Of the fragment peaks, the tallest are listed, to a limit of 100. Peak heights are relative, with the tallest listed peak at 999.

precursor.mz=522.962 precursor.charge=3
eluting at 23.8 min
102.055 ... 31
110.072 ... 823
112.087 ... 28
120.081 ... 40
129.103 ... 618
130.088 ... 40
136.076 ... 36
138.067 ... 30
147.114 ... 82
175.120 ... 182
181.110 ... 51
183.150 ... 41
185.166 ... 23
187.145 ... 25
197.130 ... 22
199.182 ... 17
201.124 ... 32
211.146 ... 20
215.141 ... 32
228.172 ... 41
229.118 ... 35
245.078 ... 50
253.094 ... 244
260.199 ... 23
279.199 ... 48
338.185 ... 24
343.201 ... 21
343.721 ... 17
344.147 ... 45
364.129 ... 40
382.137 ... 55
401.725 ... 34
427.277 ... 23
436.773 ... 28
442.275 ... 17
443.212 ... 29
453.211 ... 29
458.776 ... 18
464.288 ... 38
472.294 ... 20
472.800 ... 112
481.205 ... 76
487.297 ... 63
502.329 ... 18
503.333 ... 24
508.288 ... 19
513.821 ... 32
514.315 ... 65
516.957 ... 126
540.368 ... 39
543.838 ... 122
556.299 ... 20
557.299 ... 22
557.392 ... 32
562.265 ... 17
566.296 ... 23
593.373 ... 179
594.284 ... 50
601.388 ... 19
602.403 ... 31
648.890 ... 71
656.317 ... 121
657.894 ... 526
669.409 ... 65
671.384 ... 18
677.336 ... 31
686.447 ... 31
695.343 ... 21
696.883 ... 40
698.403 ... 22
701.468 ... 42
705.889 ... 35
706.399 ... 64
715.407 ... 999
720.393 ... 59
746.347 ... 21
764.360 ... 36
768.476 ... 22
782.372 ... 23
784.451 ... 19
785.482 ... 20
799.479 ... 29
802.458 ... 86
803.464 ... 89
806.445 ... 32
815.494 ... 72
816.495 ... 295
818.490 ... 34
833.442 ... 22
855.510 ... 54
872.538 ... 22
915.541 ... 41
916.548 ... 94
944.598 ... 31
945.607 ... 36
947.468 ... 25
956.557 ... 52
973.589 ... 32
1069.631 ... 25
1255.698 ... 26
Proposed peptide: HDEVLTSVELIRR [99%]
Modifications: none
Molecular formula: C67H115N21O22
Explained intensity: 60%
Organism: Methanococcus maripaludis
Matched peaks:
E immonium	102.055
H immonium	110.072
R-NH3 immonium	112.087
y1+	175.120
int. LT-CO	187.145
int. LT-H2O	197.130
int. EV-CO	201.124
int. LT	215.141
int. EV	229.118
int. DE	245.078
b2+	253.094
y4++	279.199
y5++	343.721
int. DEV	344.147
b3-H2O+	364.129
b3+	382.137
y3-NH3+	427.277
y7++	436.773
a4+	453.211
b4+	481.205
y8++	487.297
parent-H2O+++	516.957
y4-NH3+	540.368
y9++	543.838
y4+	557.392
y10++	593.373
y11-H2O++	648.890
y11++	657.894
y5-NH3+	669.409
b6-H2O+	677.336
b6+	695.343
b12++	696.883
y12-H2O++	706.399
y12++	715.407
b7-H2O+	764.360
y6-NH3+	768.476
b7+	782.372
y7-NH3+	855.510
y7+	872.538
y8-NH3+	956.557
y8+	973.589

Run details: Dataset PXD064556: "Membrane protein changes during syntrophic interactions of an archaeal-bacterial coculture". Species in the dataset: Nitratidesulfovibrio vulgaris str. Hildenborough and Methanococcus maripaludis S2. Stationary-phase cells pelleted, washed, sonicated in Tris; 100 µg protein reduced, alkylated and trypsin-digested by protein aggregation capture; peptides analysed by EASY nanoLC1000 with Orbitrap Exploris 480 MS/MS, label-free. Sample details: material: whole cells; medium: CCMA medium, anaerobic, 37 °C; time: stationary phase. The peptides result from digestion with trypsin. Setup: Orbitrap Exploris 480, HCD.